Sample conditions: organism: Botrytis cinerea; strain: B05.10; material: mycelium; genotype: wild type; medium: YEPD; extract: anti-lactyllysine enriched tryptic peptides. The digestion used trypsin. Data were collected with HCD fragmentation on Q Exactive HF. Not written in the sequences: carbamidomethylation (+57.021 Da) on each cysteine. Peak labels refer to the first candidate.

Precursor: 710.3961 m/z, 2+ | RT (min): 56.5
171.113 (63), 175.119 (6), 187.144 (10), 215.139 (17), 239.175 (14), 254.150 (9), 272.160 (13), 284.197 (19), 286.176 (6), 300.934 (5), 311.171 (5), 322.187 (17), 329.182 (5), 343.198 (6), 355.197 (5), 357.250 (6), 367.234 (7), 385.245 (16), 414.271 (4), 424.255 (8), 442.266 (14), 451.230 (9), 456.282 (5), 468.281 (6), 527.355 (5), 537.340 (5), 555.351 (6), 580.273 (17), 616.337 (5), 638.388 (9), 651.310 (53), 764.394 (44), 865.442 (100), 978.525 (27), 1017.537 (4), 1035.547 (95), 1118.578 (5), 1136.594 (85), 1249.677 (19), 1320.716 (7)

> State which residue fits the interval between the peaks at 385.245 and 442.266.
For a gap of 57.021, the match is glycine (G), with residue mass 57.021.

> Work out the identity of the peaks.
175.119 [y1], 322.187 [y2], 451.230 [y3], 580.273 [y4], 651.310 [y5], 764.394 [y6], 865.442 [y7], 978.525 [y8], 1035.547 [y9], 1136.594 [y10], 1249.677 [y11], 1320.716 [y12], 171.113 [b2], 284.197 [b3], 385.245 [b4], 442.266 [b5], 555.351 [b6], 1017.537 [y9-18], 1118.578 [y10-18], 616.337 [y11-18^2], 367.234 [b4-18], 424.255 [b5-18], 537.340 [b6-18], 638.388 [b7-18], 357.250 [a4], 414.271 [a5], 527.355 [a6], 187.144 [internal LT-28], 215.139 [internal LT], 254.150 [internal LTG-18], 272.160 [internal LTG], 286.176 [internal ALT], 343.198 [internal ALTG]

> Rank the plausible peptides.
1) VALTGLTIAEEFR (prob. 99%)

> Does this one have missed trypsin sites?
There are none.

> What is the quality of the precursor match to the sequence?
The deviation from the calculated m/z of 710.3957 is +0.5 ppm.

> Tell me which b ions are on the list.
b2, b3, b4, b5 and b6.

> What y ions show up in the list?
y1, y2, y3, y4, y5, y6, y7, y8, y9, y10, y11 and y12.